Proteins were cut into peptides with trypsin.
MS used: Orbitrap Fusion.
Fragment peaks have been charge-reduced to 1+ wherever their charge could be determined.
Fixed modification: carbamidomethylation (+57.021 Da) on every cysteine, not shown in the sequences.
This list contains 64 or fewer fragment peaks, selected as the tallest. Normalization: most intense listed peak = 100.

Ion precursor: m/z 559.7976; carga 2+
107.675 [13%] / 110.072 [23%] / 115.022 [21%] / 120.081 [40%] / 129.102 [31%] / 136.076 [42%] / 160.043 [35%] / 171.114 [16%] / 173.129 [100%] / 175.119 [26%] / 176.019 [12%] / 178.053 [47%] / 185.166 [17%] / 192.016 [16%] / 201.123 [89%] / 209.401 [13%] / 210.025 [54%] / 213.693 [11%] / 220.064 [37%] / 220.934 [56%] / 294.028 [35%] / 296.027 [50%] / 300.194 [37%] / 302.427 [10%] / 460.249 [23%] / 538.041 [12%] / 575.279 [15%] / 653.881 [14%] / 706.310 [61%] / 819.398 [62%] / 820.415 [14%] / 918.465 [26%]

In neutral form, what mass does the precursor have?
The m/z less the proton mass (1.00728), all multiplied by 2, is 1117.581 Da.

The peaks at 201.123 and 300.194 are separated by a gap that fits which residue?
Between the peaks lies a gap of 99.071, matching valine (V), for which the residue mass is 99.068.

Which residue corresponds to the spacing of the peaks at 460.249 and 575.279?
The residue matching the gap of 115.030 is aspartate (D), residue mass 115.027.

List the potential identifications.
SLVLMDEVGR, high, 99%

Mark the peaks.
175.119 (y1+), 460.249 (y4+), 575.279 (y5+), 706.310 (y6+), 819.398 (y7+), 918.465 (y8+), 201.123 (b2+), 300.194 (b3+), 173.129 (a2+)

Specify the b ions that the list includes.
b2 and b3.

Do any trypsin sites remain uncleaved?
No missed cleavages.

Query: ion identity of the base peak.
m/z 173.129 is identified as a2+, representing the first 2 residues (SL), charge 1+, minus CO.